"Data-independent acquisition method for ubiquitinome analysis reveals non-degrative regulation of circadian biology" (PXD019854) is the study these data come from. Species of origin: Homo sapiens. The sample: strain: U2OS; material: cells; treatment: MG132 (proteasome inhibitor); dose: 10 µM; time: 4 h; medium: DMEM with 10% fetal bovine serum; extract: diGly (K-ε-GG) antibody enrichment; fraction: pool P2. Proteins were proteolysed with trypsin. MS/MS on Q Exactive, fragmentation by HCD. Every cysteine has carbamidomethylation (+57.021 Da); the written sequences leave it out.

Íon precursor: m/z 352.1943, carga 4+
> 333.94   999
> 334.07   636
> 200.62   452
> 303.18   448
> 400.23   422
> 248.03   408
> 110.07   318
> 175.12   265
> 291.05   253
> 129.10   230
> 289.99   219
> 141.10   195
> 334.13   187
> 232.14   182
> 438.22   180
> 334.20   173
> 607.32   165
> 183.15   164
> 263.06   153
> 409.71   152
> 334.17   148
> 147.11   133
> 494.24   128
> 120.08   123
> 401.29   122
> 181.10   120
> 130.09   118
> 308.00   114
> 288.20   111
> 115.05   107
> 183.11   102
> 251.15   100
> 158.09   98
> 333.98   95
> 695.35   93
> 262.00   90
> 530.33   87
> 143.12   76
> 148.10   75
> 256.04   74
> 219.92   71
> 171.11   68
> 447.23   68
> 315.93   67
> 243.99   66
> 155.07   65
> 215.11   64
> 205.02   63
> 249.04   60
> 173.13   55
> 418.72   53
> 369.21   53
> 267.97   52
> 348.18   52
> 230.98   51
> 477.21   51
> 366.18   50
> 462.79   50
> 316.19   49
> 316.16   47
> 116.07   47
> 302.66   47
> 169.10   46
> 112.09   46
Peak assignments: 175.12 [y(1)+ +R], 232.14 [y(2)+ +G], 303.18 [y(3)+ +A], 400.23 [y(4)+ +P], 200.62 [y(4)++], 695.35 [b(5)+], 348.18 [b(5)++], 447.23 [b(7)++ +PT], 158.09 [y(1)-NH3+], 215.11 [y(2)-NH3+], 438.22 [b(7)-H2O++], 607.32 [b(11)-H2O++], 366.18 [DLH internal], 110.07 [immonium H], 112.09 [immonium R-NH3]
Top candidate: K(+114.04)SDLHPTLPAGR
How sure: firm, 99%
Also possible: none
PTMs: a diglycine remnant of ubiquitin on K1; Mass error: +0.5 ppm; Matched intensity: 30%; Protein: Cell cycle control protein 50A (TMEM30A, Q9NV96); Residues: 279-290; Species: Homo sapiens